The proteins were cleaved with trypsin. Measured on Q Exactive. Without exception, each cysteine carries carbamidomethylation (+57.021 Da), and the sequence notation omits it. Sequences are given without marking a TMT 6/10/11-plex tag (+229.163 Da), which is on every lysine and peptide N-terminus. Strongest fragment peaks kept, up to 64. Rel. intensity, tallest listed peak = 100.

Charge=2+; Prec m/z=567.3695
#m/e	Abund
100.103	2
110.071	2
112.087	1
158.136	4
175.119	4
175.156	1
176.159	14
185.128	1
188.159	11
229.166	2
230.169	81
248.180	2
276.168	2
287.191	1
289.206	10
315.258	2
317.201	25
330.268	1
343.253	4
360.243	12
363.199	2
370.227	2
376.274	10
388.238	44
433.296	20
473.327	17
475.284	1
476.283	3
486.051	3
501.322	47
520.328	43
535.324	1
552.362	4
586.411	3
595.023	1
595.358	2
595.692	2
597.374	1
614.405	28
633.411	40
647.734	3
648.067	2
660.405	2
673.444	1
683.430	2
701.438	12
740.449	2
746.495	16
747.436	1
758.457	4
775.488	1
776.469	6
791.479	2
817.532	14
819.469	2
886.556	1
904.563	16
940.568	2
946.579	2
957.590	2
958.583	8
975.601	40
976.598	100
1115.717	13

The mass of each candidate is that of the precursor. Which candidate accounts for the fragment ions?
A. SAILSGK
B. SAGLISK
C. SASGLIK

SAILSGK, choice A.

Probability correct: 99%
Peak labels: 376.274 = y1 +K | 433.296 = y2 +G | 520.328 = y3 +S | 633.411 = y4 +L | 746.495 = y5 +I | 817.532 = y6 +A | 317.201 = b1 +S | 388.238 = b2 +A | 501.322 = b3 +I | 614.405 = b4 +L | 701.438 = b5 +S | 758.457 = b6 +G | 370.227 = b2-H2O | 683.430 = b5-H2O | 740.449 = b6-H2O | 289.206 = a1 | 360.243 = a2 | 473.327 = a3 | 586.411 = a4 | 673.444 = a5 | 185.128 = int AI | 230.169 = cleaved tag